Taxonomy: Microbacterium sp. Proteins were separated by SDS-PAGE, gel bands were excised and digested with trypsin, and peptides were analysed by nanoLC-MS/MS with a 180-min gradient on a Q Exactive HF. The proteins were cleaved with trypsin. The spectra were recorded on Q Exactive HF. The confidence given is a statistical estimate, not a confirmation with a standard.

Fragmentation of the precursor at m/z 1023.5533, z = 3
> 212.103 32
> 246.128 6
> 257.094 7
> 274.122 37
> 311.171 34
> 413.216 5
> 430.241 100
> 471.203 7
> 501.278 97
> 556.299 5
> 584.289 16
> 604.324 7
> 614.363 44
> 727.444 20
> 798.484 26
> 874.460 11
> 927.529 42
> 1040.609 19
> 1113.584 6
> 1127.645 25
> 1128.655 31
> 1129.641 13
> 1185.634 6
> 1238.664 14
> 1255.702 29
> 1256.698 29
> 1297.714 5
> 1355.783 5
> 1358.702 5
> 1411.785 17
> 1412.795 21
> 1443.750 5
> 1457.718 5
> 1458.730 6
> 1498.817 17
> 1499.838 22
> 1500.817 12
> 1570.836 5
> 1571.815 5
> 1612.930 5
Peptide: LC[+57.0215]PNVPAQHAVQAALSGVQSIEALIAPTGR
Estimated probability: 90%
Elemental formula: C133H222N40O41S; Calculated mass: 3067.6237 Da; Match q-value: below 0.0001; Measured neutral mass: 3067.638 Da; Residues the ladder does not order: L1-C2, P3-V5, P6-A14, G17-V18, P27-R30
Matched peaks:
y4	430.241
y5	501.278
y6	614.363
y7	727.444
y8	798.484
y9	927.529
y10	1040.609
y11	1127.645
y12	1255.702
y14	1411.785
y15	1498.817
b2	274.122
b5	584.289
b14	1457.718
b15	1570.836
y4-NH3	413.216
y12-NH3	1238.664
y24-H2O²⁺	1185.634
a2	246.128
PN internal	212.103
PNV internal	311.171
C[+57.0215]PNV internal	471.203
PAQHAV internal	604.324
y11 13C	1128.655
y12 13C	1256.698
y14 13C	1412.795
b14 13C	1458.730